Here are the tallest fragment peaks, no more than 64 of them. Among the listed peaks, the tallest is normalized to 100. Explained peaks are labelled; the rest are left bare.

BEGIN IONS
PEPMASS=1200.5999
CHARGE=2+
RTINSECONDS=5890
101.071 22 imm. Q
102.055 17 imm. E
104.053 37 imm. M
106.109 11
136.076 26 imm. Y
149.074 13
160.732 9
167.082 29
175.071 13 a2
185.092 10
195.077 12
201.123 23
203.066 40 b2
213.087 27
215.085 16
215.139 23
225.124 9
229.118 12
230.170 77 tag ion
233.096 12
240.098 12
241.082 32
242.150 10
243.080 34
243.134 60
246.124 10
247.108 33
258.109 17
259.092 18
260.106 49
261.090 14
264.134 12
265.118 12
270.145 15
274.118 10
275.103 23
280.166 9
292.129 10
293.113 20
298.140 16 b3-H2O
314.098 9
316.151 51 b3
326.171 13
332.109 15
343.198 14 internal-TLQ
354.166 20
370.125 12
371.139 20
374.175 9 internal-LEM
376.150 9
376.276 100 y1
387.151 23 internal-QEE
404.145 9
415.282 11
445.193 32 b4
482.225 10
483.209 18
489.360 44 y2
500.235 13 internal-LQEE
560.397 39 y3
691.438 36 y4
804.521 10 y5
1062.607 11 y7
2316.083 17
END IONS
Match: SDLEMQYETLQEELMALK[TMT6plex] 99%
Modifications: a TMT 6/10/11-plex tag on K18
Calculated mass: 2399.1803 Da
Precursor error: +2.1 ppm
Intensity explained: 45%
Backbone bonds with an ion: 9 of 17
Observed mass: 2399.185 Da
Residues the ladder does not order: S1-D2, M5-Q11

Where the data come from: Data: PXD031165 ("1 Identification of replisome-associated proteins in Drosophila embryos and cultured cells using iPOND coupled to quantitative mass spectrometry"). The sample was sourced from Drosophila melanogaster. Experimental condition: material: whole embryos; time: 3-5 h after egg laying (post-MZT); extract: iPOND streptavidin pull-down of EdU-labelled nascent chromatin; multiplexed conditions: EdU pulse and thymidine chase replicates. Peptides were generated by digestion with trypsin. The method of fragmentation was HCD.